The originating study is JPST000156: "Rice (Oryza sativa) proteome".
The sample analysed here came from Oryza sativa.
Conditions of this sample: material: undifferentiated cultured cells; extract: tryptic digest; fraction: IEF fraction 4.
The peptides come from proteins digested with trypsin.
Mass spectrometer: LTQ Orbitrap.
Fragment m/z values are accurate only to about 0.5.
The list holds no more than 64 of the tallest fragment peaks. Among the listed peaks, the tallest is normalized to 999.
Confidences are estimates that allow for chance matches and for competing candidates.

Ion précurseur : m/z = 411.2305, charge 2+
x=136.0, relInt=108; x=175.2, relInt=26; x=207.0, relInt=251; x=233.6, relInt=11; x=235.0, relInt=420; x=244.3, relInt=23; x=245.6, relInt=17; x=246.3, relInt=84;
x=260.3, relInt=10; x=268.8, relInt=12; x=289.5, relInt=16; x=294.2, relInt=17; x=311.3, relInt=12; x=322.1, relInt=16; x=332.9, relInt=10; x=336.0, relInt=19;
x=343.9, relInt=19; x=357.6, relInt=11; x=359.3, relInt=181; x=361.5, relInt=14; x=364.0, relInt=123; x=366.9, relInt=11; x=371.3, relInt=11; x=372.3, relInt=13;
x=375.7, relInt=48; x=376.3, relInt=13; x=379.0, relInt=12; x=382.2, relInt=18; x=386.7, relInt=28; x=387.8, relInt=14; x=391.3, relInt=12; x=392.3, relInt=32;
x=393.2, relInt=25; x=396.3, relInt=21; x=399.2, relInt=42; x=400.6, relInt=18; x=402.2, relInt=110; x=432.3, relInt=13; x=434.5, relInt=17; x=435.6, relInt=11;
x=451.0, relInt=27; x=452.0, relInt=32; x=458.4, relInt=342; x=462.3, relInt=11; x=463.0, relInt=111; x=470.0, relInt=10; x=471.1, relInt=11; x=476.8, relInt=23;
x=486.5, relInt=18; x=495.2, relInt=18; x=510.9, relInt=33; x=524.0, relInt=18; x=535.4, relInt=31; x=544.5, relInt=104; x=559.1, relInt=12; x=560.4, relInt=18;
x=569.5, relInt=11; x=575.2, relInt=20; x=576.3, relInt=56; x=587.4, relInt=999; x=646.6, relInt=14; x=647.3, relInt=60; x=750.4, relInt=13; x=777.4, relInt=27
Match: AYEVIAR
Estimated probability: 99%
Mods: none; Formula: C37H60N10O11; Precursor error: +2.6 ppm; Backbone bonds with an ion: 6 of 6; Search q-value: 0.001; Observed mass: 820.446 Da; Residues whose order the peaks leave open: none
Assigned peaks: 136.0 [imm. Y], 175.2 [y1], 207.0 [a2], 235.0 [b2], 246.3 [y2], 359.3 [y3], 364.0 [b3], 375.7 [y6++], 402.2 [precursor-H2O++], 458.4 [y4], 463.0 [b4], 576.3 [b5], 587.4 [y5], 647.3 [b6]